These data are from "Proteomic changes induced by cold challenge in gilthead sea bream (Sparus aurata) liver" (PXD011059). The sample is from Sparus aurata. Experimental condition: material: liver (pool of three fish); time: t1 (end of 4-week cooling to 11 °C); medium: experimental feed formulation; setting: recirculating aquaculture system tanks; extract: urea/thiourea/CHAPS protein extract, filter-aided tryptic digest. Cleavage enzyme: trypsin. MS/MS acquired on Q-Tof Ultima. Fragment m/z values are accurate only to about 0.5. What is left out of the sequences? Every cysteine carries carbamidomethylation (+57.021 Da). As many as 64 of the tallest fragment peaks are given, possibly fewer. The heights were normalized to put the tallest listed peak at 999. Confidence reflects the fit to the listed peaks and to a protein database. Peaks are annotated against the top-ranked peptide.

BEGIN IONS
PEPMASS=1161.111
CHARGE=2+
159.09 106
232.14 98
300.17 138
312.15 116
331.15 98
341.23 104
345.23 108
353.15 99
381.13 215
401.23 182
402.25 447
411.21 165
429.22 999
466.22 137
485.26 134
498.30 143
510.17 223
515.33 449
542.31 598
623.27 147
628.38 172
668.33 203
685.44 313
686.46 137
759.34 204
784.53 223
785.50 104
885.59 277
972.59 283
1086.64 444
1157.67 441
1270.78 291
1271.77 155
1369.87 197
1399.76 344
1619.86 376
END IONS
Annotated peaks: y2 +GR at 232.14 | y3 +L at 345.23 | y4 +G at 402.25 | y5 +L at 515.33 | y6 +I at 628.38 | y7 +G at 685.44 | y8 +V at 784.53 | y9 +T at 885.59 | y10 +S at 972.59 | y11 +N at 1086.64 | y12 +A at 1157.67 | y13 +L at 1270.78 | y14 +E at 1399.76 | y16 +GY at 1619.86 | b3 +(me2)-TLW at 429.22 | b4 +L at 542.31 | b6 +CG at 759.34 | y5-NH3 at 498.30 | y7-NH3 at 668.33 | b3-H2O at 411.21 | a3 at 401.23 | immonium W at 159.09 | y7 13C at 686.46 | y8 13C at 785.50 | y13 13C at 1271.77
Likeliest peptide: (me2)-TLWLCGYELANSTVGILGLGR
Assignment confidence: good
Modified residues: dimethylation on the N-terminus | Share of listed intensity explained: 82% | Bonds covered: 17 of 20 | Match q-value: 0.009 | Species: Sparus aurata | Neutral mass: 2320.207 Da | Residues whose order the peaks leave open: T1-W3, G20-R21